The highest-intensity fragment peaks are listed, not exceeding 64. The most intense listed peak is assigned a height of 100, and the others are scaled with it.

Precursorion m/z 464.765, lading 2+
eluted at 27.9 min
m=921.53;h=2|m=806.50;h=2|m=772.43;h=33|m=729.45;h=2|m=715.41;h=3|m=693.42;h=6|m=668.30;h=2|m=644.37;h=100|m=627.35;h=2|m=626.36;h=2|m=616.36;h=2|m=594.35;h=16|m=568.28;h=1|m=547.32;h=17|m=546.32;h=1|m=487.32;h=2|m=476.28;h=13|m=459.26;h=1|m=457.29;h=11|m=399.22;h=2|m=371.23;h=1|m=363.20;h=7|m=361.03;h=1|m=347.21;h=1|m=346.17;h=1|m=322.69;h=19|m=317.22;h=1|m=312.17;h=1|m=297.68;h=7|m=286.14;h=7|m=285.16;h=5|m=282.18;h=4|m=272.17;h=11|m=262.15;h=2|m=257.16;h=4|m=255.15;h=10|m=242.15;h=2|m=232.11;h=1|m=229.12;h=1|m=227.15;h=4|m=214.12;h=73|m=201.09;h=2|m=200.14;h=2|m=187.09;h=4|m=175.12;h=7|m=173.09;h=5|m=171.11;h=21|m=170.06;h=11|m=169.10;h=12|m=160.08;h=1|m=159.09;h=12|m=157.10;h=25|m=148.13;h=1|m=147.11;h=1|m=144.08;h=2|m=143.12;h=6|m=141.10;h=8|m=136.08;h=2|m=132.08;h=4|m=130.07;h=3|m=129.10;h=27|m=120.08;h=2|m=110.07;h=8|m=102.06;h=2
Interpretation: [Carbamyl]-LGAPALTSR
Confidence in the match: highly likely, 90%
PTMs: carbamylation on the N-terminus
Formula: C39H69N13O13
Backbone bonds with an ion: 8 of 8
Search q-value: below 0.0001
Protein match: Serine hydroxymethyltransferase, mitochondrial (Shmt2, Q9CZN7)
Residues: 426-434
Taxon: Mus musculus
Residues the ladder does not order: none
Identified fragments:
- y1, 175.12
- y2, 262.15
- y3, 363.20
- y4, 476.28
- y5, 547.32
- y6, 644.37
- y6++, 322.69
- y7, 715.41
- y8, 772.43
- b1, 157.10
- b2, 214.12
- b3, 285.16
- y3-NH3, 346.17
- y4-NH3, 459.26
- y6-H2O, 626.36
- y6-NH3, 627.35
- a1, 129.10
- a3, 257.16
- int(AP-CO), 141.10
- int(AP), 169.10
- int(PAL), 282.18

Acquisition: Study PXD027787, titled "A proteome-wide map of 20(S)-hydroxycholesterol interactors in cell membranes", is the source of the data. Sample: Mus musculus. Conditions of this sample: strain: NIH3T3; material: cell lysate; extract: biotinylated 20(S)-hydroxycholesterol probe pulldown. Digestion was done with trypsin. Ion dissociation was performed by HCD.